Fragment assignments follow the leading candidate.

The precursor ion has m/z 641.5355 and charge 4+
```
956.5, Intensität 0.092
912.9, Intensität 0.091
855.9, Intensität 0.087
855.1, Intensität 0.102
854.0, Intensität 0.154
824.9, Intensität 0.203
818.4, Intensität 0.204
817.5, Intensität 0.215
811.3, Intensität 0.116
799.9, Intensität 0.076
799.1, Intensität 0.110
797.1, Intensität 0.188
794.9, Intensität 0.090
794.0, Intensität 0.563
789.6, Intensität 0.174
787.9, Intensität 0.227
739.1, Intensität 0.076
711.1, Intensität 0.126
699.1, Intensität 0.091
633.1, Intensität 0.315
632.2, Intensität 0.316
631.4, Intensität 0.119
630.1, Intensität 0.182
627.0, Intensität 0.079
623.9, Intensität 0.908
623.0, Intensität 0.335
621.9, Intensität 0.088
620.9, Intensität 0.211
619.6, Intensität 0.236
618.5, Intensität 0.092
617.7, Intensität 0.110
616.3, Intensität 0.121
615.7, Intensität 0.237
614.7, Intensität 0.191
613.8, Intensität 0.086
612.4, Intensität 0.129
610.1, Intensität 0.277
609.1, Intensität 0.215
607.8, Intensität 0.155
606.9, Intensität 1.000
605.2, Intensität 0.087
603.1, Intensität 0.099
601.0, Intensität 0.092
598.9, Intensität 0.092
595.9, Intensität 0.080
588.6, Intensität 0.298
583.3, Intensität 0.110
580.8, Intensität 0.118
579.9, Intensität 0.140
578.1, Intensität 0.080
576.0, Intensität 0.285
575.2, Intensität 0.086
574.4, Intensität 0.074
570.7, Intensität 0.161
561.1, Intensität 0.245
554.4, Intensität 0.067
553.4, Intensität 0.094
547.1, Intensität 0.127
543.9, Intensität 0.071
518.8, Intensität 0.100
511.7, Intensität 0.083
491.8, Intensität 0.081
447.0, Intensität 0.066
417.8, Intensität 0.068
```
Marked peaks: 739.1 (y6) | 794.0 (y20+++) | 799.1 (b14++) | 912.9 (b16++) | 956.5 (b17++)
Proposed sequence: IADLC(cam)VHDKVPMC(cam)GIDSC(cam)GEMR [95%]
Modified residues: carbamidomethylation on C5, carbamidomethylation on C13 and carbamidomethylation on C18; Formula: C103H171N31O35S5; Monoisotopic mass: 2562.1157 Da; Share of listed intensity explained: 8%; Protein match: Uncharacterized protein (PMACD_LOCUS6224, A0A821RDJ3)

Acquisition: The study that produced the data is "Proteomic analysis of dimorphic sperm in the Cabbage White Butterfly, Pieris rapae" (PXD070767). Sample origin: Pieris rapae rapae. The study characterizes the sperm proteome of the Cabbage White butterfly, comparing fertilizing eupyrene sperm with anucleate apyrene sperm. Sperm morphs were separated by panning from wild-caught adult males, pooled three males per biological replicate (six per morph), and analyzed label-free with technical replicates. For digestion, trypsin was used. The fragmentation method was CID, and the measurements were made on Orbitrap Fusion Lumos. Fragments were measured at unit resolution, so match them within 0.5 m/z.